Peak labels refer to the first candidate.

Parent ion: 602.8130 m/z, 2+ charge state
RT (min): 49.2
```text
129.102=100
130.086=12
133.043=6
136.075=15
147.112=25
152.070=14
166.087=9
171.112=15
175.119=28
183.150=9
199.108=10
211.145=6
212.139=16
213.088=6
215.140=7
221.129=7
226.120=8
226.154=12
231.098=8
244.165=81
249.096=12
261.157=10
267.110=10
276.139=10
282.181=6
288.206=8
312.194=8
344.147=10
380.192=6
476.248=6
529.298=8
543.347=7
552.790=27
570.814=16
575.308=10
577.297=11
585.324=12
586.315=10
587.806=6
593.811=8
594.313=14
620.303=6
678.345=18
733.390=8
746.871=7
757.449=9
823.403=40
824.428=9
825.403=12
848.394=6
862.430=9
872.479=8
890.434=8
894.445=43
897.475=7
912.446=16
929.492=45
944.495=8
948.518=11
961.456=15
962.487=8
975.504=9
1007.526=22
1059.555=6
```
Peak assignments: 147.112: y1 +K, 244.165: y2 +P, 543.347: y5 +VSL, 757.449: y7 +VD, 872.479: y8 +D, 929.492: y9 +G, 529.298: y10^2+ +K, 276.139: b2 +M[+15.9949]K, 848.394: b8, 961.456: b9 +L, 129.102: y1-18, 130.086: y1-17, 226.154: y2-18, 212.139: b2-64, 570.814: precursor-64^2+, 593.811: precursor-18^2+, 594.313: precursor-17^2+
Proposed peptide: M[+15.9949]KGDVDVSLPK
Confidence: secure, 99%
Competing matches: none found
Modifications: oxidation on M1; Elemental formula: C51H89N13O18S; Theoretical neutral mass: 1203.6169 Da; Share of listed intensity explained: 42%; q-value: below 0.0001; Protein match: Neuroblast differentiation-associated protein AHNAK isoform X20 (Ahnak, A0A9J7GVT0); Species: Cricetulus griseus; Neutral mass: 1203.611 Da

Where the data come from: Organism of origin: Cricetulus griseus. Peptides were generated by digestion with trypsin. The peptide ions were fragmented by HCD; the mass spectrometer was Orbitrap Eclipse.